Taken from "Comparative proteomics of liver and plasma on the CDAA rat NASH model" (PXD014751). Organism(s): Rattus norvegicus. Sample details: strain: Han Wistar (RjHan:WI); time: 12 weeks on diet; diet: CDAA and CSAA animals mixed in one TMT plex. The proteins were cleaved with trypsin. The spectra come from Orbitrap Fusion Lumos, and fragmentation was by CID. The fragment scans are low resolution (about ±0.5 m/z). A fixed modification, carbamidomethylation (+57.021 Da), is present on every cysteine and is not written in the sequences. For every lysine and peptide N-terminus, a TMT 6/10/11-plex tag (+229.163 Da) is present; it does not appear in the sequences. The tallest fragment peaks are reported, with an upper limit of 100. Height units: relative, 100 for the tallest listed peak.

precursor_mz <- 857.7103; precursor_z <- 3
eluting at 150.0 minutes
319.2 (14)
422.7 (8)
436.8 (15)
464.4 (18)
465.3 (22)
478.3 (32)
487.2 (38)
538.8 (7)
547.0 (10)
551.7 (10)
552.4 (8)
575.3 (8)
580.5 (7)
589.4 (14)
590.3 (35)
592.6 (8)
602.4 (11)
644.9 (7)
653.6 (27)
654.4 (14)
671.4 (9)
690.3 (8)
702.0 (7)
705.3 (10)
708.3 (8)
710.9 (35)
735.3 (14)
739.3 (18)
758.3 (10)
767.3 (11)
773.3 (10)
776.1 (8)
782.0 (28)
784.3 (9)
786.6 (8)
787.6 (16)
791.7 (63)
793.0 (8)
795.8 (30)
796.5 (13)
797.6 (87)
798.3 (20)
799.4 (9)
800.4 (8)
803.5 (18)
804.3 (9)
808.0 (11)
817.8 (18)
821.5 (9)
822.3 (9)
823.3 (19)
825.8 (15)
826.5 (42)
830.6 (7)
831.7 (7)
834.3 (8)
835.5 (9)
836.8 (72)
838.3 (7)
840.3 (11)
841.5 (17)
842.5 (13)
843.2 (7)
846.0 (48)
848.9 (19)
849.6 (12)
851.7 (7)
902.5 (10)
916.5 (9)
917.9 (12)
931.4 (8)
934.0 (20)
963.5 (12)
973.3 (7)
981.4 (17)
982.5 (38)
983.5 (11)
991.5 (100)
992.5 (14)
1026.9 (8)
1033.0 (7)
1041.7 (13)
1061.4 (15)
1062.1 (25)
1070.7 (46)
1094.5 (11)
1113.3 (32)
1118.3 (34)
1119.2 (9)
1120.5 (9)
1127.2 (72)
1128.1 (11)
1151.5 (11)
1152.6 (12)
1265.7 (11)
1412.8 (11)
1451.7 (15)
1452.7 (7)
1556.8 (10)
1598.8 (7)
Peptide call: AGGCCHTFGENGLEFDTGIHY
Probability: 99%
Molecular formula: C108[13C]4H160N29[15N]O36S2 | Monoisotopic mass: 2570.1157 Da | Precursor error: -2.6 ppm | From protein: All-trans-retinol 13,14-reductase (Retsat, Q8VHE9) | Residues: 101-121 | Taxon: Rattus norvegicus | Measured neutral mass: 2570.109 Da | Peptide ends: one end was not made by the enzyme | Order not fixed by the main ion series: A1-C4, E14-F15, T17-G18
Peak annotations:
- 319.2: y2
- 590.3: y5
- 705.3: y6
- 981.4: y8
- 1094.5: y9
- 1151.5: y10
- 1265.7: y11
- 1451.7: y13
- 1598.8: y14
- 575.3: b4
- 735.3: b5
- 436.8: b6++
- 973.3: b7
- 487.2: b7++
- 1120.5: b8
- 589.4: b9++
- 653.6: b10++
- 710.9: b11++
- 739.3: b12++
- 795.8: b13++
- 934.0: b15++
- 991.5: b16++
- 1070.7: b18++
- 1127.2: b19++
- 797.6: b20+++
- 963.5: y8-H2O
- 644.9: b10-H2O++
- 702.0: b11-H2O++
- 982.5: b16-H2O++
- 1033.0: b17-H2O++
- 1452.7: y13 iso1